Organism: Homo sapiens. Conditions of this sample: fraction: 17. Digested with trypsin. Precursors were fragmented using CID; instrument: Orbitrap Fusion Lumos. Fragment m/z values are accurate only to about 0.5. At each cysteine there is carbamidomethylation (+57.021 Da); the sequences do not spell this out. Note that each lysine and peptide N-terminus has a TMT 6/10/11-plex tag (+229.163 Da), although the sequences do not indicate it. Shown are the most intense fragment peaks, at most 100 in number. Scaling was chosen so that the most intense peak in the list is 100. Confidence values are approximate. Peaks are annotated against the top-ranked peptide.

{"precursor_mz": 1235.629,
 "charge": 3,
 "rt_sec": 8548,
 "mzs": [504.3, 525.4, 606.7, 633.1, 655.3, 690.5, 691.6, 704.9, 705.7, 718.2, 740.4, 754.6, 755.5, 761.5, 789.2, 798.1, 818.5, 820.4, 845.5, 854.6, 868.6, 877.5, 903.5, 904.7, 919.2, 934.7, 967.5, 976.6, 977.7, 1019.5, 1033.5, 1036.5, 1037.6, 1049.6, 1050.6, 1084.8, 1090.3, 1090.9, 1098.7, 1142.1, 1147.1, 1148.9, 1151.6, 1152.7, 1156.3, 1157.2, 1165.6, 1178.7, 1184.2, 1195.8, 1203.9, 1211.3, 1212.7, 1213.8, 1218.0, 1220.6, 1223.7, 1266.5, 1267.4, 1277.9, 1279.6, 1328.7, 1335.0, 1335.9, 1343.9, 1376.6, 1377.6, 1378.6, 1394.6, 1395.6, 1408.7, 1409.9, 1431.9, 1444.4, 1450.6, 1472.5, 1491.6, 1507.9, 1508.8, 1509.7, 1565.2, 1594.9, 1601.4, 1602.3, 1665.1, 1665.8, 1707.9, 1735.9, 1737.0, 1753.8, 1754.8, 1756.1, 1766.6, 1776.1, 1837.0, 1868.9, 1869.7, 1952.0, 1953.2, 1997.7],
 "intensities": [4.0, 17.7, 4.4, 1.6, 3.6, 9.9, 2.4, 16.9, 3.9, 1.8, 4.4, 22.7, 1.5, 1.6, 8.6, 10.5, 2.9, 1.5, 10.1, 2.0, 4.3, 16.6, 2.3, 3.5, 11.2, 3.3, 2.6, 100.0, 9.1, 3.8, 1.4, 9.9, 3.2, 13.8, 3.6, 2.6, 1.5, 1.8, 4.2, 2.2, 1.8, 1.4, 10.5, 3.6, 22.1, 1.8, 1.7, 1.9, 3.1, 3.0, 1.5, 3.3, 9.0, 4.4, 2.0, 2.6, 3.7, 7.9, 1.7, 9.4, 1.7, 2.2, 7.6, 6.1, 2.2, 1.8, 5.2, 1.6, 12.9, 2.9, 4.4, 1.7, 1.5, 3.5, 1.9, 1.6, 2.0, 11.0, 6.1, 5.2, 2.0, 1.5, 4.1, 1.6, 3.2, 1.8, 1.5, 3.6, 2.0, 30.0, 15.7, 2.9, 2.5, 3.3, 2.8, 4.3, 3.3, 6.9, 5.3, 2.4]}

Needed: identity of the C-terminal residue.
K = lysine.

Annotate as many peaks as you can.
y2 +QK 504.3
y3 +W 690.5
y5 +GA 818.5
y6 +W(+31.99) 1036.5
y7 +D 1151.6
y8 +D 1266.5
y9 +Q 1394.6
y12 +PFD 1753.8
y12++ 877.5
y13 +D 1868.9
y14 +E 1997.7
y20++ 1328.7
b5 1049.6
b5++ 525.4
b6 +Y 1212.7
b8 +PV 1408.7
b8++ 704.9
b9 +V 1507.9
b9++ 754.6
b10 +S 1594.9
b10++ 798.1
b12 +IE 1837.0
b12++ 919.2
b13 +D 1952.0
b13++ 976.6
b15++ +PF 1098.7
b16++ +D 1156.3
b18++ +QD 1277.9
b20++ +DW(+31.99) 1444.4
b23++ +GAW 1601.4
y6-NH3 1019.5
b10-H2O++ 789.2
b11-H2O++ 845.5
b13-H2O++ 967.5
y3 isotope 691.6
y6 isotope 1037.6
b5 isotope 1050.6
y7 isotope 1152.7
b6 isotope 1213.8
y8 isotope 1267.4
y9 isotope 1395.6
b8 isotope 1409.9
b9 isotope 1508.8
y12 isotope 1754.8
y13 isotope 1869.7
b13 isotope 1953.2

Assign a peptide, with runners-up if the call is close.
SFIKDYPVVSIEDPFDQDDW(+31.99)GAWQK
Estimated confidence: strong, 90%
Lower-ranked matches: none

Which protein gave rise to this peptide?
Alpha-enolase (ENO1, P06733), residues 282 to 306.